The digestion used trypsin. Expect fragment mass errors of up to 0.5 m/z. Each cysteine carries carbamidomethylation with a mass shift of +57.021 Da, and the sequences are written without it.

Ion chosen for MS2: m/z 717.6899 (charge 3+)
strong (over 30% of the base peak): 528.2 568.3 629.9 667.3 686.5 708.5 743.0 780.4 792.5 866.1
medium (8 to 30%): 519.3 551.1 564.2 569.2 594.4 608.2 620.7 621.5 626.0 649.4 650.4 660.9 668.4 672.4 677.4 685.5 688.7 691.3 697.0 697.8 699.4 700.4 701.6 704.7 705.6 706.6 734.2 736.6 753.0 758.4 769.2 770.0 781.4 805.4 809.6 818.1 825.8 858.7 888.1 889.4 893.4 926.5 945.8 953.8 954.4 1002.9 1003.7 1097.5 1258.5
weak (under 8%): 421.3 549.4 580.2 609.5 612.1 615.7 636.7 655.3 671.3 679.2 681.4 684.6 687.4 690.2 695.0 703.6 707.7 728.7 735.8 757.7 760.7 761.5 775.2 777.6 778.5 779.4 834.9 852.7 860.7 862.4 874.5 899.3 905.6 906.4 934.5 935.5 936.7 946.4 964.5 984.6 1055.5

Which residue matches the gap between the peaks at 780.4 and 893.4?
Delta = 113.0; match: leucine or isoleucine (L/I) (residue mass 113.1).

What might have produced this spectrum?
MLNEDELRDAALLVFCNK, very strong

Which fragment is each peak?
421.3 y3 | 568.3 y4 | 667.3 y5 | 780.4 y6 | 893.4 y7 | 964.5 y8 | 775.2 y13++ | 954.4 y16++ | 594.4 b10++ | 1258.5 b11 | 629.9 b11++ | 686.5 b12++ | 743.0 b13++ | 792.5 b14++ | 866.1 b15++ | 1002.9 b17++ | 649.4 y5-H2O | 569.2 y4 isotope | 668.4 y5 isotope | 781.4 y6 isotope

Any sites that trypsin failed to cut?
Yes: after R8 (1 in all).